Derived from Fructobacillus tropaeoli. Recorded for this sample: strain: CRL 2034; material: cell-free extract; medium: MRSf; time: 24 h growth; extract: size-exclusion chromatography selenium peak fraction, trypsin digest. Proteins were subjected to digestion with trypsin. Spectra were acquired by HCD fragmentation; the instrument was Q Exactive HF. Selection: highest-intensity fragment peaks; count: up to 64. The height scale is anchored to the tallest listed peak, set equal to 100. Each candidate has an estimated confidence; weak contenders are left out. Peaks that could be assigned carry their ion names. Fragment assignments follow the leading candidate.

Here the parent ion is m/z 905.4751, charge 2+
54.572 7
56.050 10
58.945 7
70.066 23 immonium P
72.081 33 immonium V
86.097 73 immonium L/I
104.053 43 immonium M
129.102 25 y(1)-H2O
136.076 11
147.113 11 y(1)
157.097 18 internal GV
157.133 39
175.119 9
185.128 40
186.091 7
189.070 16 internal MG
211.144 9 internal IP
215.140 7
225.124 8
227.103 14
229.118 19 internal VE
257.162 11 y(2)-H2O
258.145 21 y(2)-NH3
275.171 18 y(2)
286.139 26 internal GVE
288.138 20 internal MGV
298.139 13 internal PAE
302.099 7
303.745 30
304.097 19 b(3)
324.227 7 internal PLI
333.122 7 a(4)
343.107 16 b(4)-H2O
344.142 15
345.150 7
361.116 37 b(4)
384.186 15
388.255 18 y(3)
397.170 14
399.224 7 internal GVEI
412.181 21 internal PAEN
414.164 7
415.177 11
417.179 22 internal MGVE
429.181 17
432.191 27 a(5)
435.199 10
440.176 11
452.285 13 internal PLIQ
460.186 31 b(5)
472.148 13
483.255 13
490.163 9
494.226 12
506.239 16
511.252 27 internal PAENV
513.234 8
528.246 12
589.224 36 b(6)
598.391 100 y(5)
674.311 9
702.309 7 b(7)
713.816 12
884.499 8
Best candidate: GDMGVEIPAENVPLIQK
Conf.: secure
Mods: none
Intensity explained: 65%
Protein: Pyruvate kinase (FTRO_0020520, A0A3F3GXP2)
Observed mass: 1808.936 Da
Order not fixed by the main ion series: G1-M3, P8-V12, P13-L14